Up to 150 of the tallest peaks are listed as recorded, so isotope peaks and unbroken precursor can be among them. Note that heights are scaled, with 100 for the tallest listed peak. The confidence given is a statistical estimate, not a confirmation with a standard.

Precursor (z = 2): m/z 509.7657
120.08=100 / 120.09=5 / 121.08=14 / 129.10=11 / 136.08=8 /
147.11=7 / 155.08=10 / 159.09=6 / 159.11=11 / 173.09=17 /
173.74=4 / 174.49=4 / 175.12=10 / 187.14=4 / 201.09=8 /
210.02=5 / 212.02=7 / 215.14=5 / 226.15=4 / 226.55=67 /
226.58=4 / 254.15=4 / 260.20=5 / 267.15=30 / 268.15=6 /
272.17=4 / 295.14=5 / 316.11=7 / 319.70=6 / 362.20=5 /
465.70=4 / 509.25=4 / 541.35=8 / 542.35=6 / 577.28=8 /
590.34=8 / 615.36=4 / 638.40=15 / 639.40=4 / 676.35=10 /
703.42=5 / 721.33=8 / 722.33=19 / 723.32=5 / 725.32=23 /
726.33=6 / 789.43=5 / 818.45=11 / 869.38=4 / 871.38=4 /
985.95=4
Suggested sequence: AEDLAQMIK
Probability: 0.90
Not ruled out: none in contention
Monoisotopic mass: 1017.5165 Da; Share of listed intensity explained: 15%; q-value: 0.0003; Source protein: Dihydroorotate oxidase (FOMPIDRAFT_1124023, S8FDL3); Protein positions: 113-121; Precursor neutral mass: 1017.517 Da; Residues the ladder does not order: A1-E2, A5-M7
Assignments:
ion	m/z
y1 +K	147.11
y2 +I	260.20
y5 +AQM	590.34
y6 +L	703.42
y7 +D	818.45
b2 +AE	201.09
b3 +D	316.11
y1-H2O	129.10
a2	173.09
Probably mixed in: QRYEVLTPGVIPR (3+, m/z 509.96): y1 175.12, y2 272.17, y5 541.35, b4 577.28, y6 638.40, b5 676.35, b6 789.43

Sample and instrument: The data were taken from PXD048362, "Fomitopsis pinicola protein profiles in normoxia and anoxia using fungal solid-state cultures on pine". The sample comes from Fomitopsis pinicola. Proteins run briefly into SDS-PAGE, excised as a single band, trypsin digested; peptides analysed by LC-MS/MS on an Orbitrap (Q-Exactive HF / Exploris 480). The enzyme used for digestion was trypsin. Instrument | Orbitrap Exploris 480.